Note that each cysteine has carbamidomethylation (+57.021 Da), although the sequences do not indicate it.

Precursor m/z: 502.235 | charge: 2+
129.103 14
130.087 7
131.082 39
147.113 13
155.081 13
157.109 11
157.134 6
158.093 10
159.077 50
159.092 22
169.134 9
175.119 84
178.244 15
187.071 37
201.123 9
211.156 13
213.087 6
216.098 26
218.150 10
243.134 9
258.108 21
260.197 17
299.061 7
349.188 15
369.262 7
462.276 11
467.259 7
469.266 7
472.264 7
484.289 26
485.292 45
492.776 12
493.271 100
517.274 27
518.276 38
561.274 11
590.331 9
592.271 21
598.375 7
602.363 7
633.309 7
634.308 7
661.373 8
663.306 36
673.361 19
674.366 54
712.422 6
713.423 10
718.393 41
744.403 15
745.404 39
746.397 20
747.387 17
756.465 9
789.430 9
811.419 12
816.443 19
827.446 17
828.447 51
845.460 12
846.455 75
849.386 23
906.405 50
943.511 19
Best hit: PGWANESSR
P(correct): 99%
PTMs: none
Molecular formula: C42H62N14O15
Share of listed intensity explained: 19%
Bond coverage: 5 of 8
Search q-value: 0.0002
Precursor neutral mass: 1002.455 Da
Order not fixed by the main ion series: N5-S8
Peak labels: y1 = 175.119; y8 = 906.405; y6 = 663.306; y7 = 849.386; imm W = 159.092; y5 = 592.271; b2 = 155.081; y1-H2O = 157.109; y1-NH3 = 158.093

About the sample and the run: Source organism: Moorella thermoacetica ATCC 39073. Experimental condition: strain: ATCC 39073. Proteins were digested with trypsin. Mass spectrometer Orbitrap Fusion Lumos, fragmentation HCD.